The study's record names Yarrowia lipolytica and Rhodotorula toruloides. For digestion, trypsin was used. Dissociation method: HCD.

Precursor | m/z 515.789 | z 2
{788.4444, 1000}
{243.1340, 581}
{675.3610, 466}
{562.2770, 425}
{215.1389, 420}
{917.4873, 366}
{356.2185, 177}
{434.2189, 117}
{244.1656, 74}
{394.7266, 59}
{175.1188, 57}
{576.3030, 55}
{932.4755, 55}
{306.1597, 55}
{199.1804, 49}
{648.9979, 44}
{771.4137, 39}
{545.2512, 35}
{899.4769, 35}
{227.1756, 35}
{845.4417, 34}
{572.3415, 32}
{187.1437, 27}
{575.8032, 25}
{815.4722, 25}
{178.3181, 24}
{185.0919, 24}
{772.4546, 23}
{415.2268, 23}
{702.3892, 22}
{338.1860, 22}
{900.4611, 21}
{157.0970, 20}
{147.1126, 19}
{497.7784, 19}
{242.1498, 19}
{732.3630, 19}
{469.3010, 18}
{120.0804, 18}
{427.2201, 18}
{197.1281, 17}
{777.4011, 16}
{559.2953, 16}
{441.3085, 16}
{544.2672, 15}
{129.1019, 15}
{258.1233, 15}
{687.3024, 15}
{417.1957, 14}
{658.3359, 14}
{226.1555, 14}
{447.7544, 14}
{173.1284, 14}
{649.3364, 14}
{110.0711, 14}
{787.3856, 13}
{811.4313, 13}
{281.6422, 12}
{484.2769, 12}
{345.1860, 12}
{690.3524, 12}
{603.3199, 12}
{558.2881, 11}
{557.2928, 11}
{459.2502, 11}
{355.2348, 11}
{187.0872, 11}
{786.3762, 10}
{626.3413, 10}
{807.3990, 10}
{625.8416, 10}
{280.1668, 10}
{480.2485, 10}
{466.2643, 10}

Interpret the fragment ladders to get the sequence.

At charge 2+, a precursor m/z of 515.789 gives a neutral mass of 1029.563 Da.

y ions in order from the C-terminus, measured from water plus a proton (19.018):
y1 175.1188: +156.1010 = R
y2 306.1597: +131.0409 = M
y3 434.2189: +128.0592 = Q
y4 562.2770: +128.0581 = Q
y5 675.3610: +113.0840 = L/I
y6 788.4444: +113.0834 = L/I
y7 917.4873: +129.0429 = E
Interval from the last y ion to the full peptide (MH+): 113.08 = L/I

Reading the b ions from the N-terminus, with a proton (1.007) as the start:
b2 243.1340: +242.1267 = maybe E + L/I, or K + N; order not shown
b3 356.2185: +113.0845 = L/I
b4 469.3010: +113.0825 = L/I

The matched peptide is IELLQQMR, calculated mass 1029.564 Da. Caveat: nothing in these steps tells L from I.

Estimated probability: 0.99
Labelled peaks:
m/z 175.1188: y1
m/z 199.1804: LL-CO internal
m/z 215.1389: a2
m/z 227.1756: LL internal
m/z 242.1498: LQ internal
m/z 243.1340: b2
m/z 281.6422: y4++
m/z 306.1597: y2
m/z 338.1860: y5++
m/z 355.2348: LLQ internal
m/z 356.2185: b3
m/z 394.7266: y6++
m/z 417.1957: y3-NH3
m/z 434.2189: y3
m/z 441.3085: a4
m/z 459.2502: y7++
m/z 469.3010: b4
m/z 484.2769: ELLQ internal
m/z 544.2672: y4-H2O
m/z 545.2512: y4-NH3
m/z 562.2770: y4
m/z 658.3359: y5-NH3
m/z 675.3610: y5
m/z 771.4137: y6-NH3
m/z 788.4444: y6
m/z 899.4769: y7-H2O
m/z 900.4611: y7-NH3
m/z 917.4873: y7